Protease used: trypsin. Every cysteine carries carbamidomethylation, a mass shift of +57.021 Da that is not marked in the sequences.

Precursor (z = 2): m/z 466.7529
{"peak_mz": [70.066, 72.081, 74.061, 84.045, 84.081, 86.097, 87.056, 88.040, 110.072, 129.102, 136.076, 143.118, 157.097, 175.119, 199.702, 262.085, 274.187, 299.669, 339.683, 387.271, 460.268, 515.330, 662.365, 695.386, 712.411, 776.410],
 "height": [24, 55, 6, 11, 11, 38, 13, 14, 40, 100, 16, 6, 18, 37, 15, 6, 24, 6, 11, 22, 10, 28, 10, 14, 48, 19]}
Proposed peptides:
1. GVNM(ox)QIVR [confident]
Formula: C38H69N13O12S; Theoretical neutral mass: 931.4909 Da; Explained intensity: 71%; Bond coverage: 6 of 7; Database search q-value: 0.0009; Specificity: one end was not made by the enzyme; Order taken from the database: G1-V2
Fragment matches: 129.102 a2 | 72.081 V immonium | 712.411 y6-CH4SO | 86.097 L/I immonium | 175.119 y1 | 515.330 y4 | 274.187 y2 | 387.271 y3 | 776.410 y6 | 157.097 b2 | 87.056 N immonium | 84.045 Q-NH3 immonium | 662.365 y5 | 262.085 internal-NM(ox)